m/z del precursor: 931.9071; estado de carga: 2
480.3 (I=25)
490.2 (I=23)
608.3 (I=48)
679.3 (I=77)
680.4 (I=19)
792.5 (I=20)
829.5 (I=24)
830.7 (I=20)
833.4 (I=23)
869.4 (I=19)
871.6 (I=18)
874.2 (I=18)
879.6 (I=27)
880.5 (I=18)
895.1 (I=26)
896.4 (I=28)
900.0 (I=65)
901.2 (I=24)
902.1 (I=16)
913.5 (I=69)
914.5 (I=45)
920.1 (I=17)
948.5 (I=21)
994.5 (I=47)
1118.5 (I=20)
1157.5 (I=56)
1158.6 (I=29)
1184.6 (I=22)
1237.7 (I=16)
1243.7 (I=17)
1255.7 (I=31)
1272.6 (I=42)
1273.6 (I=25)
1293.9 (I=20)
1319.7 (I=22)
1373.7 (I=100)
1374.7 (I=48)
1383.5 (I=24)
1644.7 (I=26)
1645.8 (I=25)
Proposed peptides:
1. AM(ox)GDVTDYDSIAGAFEGK (confidence 99%)
Modified residues: oxidation on M2; Precursor error: -2.3 ppm; Backbone bonds with an ion: 11 of 17; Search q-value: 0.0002; Neutral mass: 1861.800 Da
Fragment matches: y13 = 1373.7, y7 = 679.3, y11 = 1157.5, y6 = 608.3, y13 iso1 = 1374.7, y10 = 994.5, y12 = 1272.6, y11 iso1 = 1158.6, y17(2+) = 896.4, y9 = 879.6, y16 = 1644.7, y4 = 480.3, y12 iso1 = 1273.6, y16 iso1 = 1645.8, b14 = 1383.5, b5 = 490.2, b11 = 1184.6, y8 = 792.5, y7 iso1 = 680.4, b8 = 869.4, y9 iso1 = 880.5

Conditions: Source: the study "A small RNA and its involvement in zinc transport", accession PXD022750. The sample originates from Haloferax volcanii. Experimental condition: strain: H66; genotype: wild type; material: cells; extract: cytosolic fraction; medium: Hv-Ca medium with uracil; time: exponential phase (OD650 0.6-0.74). Protein cleavage by trypsin. Instrument: LTQ Orbitrap Velos, CID. Expect fragment mass errors of up to 0.5 m/z.